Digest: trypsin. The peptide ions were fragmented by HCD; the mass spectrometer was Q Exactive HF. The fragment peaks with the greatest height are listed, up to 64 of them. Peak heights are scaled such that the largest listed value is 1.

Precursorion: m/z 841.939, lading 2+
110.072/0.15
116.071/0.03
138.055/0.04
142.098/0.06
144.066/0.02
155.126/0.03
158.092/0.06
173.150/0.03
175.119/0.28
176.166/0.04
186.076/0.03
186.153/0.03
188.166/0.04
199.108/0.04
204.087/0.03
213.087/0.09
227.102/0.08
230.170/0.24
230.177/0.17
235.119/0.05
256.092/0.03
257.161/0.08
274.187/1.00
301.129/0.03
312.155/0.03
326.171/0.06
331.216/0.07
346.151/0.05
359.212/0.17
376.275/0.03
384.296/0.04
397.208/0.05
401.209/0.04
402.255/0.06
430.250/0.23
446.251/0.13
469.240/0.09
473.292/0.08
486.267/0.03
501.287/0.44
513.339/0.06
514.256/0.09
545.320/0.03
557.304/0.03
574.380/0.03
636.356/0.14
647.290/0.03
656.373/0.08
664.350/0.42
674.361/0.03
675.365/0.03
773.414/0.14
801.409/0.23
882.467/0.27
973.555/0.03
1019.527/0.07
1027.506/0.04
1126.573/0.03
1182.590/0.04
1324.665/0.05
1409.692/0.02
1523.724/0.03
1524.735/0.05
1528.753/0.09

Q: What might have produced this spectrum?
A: [TMT6plex]-EAAYHPEVAPDVR - very strong

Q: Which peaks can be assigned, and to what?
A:
110.072,H immonium
158.092,y1-NH3
175.119,y1
199.108,PE-CO internal
213.087,PD internal
227.102,PE internal
230.170,intact tag
235.119,HP internal
257.161,y2-NH3
274.187,y2
301.129,YH internal
312.155,PDV internal
326.171,PEV internal
331.216,a1
359.212,b1
397.208,PEVA internal
402.255,a2
430.250,b2
469.240,y4-NH3
473.292,a3
486.267,y4
501.287,b3
514.256,b7 2+
557.304,y5
636.356,a4
656.373,y6
664.350,b4
773.414,a5
801.409,b5
882.467,y8
1019.527,y9
1027.506,b7
1126.573,b8
1182.590,y10
1324.665,y12
1409.692,b11

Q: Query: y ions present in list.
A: y1, y2, y4, y5, y6, y8, y9, y10 and y12.

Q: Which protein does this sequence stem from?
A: Talin-1 (TLN1, Q9Y490), residues 2221 to 2233.

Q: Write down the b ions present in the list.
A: b1, b2, b3, b4, b5, b7, b8 and b11.